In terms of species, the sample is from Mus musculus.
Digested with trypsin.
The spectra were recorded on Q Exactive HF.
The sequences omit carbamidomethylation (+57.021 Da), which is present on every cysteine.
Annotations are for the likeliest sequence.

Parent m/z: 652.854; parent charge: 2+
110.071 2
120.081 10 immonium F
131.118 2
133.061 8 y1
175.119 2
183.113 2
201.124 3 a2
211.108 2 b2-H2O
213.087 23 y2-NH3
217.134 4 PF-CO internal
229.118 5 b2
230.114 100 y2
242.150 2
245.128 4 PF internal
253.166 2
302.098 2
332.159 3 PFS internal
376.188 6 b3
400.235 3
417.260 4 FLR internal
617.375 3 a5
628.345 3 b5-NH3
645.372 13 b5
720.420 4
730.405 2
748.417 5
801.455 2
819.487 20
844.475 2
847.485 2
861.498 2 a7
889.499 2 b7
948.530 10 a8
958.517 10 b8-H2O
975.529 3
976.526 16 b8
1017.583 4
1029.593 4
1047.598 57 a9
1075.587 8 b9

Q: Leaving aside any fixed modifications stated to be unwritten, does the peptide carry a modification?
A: No modifications to list.

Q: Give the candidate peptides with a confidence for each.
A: LDFLRPFSVPN [almost certain]